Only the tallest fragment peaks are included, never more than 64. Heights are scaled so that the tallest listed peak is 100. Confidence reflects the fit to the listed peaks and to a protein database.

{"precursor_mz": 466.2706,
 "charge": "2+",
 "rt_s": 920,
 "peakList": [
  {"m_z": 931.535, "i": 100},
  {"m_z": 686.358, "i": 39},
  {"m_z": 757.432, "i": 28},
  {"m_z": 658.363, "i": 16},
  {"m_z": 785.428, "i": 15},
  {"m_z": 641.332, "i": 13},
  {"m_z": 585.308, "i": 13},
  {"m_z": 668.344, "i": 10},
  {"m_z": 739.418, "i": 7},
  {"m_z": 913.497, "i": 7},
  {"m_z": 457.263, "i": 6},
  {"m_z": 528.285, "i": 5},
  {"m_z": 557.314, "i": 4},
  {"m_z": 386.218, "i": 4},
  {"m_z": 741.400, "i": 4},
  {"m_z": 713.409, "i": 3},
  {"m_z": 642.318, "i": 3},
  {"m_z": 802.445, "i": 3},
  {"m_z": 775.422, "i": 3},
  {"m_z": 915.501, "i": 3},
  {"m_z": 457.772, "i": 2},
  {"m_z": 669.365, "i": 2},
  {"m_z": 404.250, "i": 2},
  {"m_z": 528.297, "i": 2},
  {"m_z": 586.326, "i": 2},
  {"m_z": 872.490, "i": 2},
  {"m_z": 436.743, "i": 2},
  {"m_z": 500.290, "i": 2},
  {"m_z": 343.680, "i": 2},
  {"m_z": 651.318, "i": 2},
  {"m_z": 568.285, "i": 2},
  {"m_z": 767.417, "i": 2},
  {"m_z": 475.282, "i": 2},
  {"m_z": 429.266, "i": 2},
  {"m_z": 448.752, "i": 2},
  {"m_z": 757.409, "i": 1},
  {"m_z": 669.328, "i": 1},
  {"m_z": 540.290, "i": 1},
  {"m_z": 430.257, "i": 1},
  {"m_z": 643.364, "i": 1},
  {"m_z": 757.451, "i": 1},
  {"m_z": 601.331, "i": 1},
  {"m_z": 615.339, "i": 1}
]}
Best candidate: RGATAAGTVK - near certain
Mods: none
Chemical formula: C38H70N14O13
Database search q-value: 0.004
Organism: Chryseobacterium nematophagum
Observed mass: 930.527 Da
Cleavage: one end was not made by the enzyme
Identified fragments: b8²⁺ (343.680), b4 (386.218), y4 (404.250), parent-H2O²⁺ (457.263), y5 (475.282), a6 (500.290), b6 (528.285), a7 (557.314), b7-NH3 (568.285), b7 (585.308), a8 (658.363), b8-H2O (668.344), b8-NH3 (669.328), b8 (686.358), y9-H2O (757.409), a9 (757.432), b9-H2O (767.417), y9 (775.422), b9 (785.428), parent (931.535)

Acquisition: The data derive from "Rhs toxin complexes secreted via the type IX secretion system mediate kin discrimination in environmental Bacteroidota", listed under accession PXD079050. Species of origin: Chryseobacterium nematophagum. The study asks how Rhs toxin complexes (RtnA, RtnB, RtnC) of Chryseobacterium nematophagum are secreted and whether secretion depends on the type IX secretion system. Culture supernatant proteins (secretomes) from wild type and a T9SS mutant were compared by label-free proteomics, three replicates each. The sample: material: culture supernatant (secreted proteins); genotype: wild type; time: overnight culture; extract: TCA precipitation. The protein sample was treated with trypsin for digestion. Which instrument? timsTOF HT.